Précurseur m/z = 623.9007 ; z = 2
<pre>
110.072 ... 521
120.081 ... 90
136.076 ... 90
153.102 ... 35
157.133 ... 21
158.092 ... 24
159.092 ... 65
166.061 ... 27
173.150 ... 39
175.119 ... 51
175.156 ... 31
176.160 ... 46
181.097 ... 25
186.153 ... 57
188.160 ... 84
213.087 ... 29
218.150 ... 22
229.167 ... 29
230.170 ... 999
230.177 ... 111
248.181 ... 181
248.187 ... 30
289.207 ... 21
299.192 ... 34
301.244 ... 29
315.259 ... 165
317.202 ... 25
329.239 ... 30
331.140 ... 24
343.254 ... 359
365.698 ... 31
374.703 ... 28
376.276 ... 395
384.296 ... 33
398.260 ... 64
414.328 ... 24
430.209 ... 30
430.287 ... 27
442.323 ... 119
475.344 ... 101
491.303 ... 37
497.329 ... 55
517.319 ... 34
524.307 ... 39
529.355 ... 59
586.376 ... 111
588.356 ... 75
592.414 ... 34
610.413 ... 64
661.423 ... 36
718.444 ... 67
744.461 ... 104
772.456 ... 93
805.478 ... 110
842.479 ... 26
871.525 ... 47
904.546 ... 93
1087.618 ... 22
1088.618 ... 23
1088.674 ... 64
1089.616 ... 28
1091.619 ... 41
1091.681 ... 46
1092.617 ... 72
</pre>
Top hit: (+229.16)-LVSGWVK(+229.16), almost certain
Modifications: a TMT 6/10/11-plex tag on the N-terminus and a TMT 6/10/11-plex tag on K7 | Calculated monoisotopic mass: 1245.7851 Da | Precursor error: +1.4 ppm | Matched intensity: 54% | Bonds covered: 6 of 6 | Precursor neutral mass: 1245.787 Da | Order taken from the database: none
What each peak is:
ion	m/z
tag ion	230.170
y1	376.276
b1	343.254
a1	315.259
b2	442.323
b4	586.376
y5	805.478
a5	744.461
y2	475.344
b5	772.456
y6	904.546
y4	718.444
Imm-W	159.092
b3	529.355
b6	871.525
y3	661.423
VSGW internal	430.209
SGW internal	331.140
a2	414.328

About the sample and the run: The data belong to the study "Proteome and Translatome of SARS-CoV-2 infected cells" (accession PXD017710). The sample was taken from Homo sapiens. Digestion enzyme: trypsin. Data were collected with HCD fragmentation on Q Exactive HF.